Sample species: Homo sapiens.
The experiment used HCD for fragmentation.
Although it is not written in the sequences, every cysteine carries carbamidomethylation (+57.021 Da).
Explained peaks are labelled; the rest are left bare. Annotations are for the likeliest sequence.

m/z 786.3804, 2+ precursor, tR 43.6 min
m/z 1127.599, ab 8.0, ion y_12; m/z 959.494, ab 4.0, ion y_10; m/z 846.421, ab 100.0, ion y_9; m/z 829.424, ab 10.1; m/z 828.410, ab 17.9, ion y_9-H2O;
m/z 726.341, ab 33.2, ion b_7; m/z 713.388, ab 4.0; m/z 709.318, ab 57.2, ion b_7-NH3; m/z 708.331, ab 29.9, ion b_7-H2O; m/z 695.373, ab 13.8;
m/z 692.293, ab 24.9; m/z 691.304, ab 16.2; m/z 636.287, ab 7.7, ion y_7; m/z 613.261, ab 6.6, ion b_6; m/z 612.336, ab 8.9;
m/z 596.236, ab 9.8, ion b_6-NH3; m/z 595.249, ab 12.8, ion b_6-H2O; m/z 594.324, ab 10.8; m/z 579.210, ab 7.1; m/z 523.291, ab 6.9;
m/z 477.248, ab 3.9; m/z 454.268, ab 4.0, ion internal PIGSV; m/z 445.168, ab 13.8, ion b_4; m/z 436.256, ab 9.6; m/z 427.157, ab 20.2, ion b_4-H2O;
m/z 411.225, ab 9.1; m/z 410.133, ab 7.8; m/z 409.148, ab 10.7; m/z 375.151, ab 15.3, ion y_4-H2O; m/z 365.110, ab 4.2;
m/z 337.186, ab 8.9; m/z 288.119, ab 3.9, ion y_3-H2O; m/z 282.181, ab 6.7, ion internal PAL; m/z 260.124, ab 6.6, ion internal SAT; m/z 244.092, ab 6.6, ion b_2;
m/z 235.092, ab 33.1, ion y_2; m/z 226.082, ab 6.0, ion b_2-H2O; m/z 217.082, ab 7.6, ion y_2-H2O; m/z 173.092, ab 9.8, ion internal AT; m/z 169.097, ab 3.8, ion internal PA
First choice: ENNSPALPIGSVSATD [very likely]
Precursor mass error: -0.8 ppm
Intensity explained: 73%
From protein: Protocadherin beta-7 (PCDHB7, Q9Y5E2)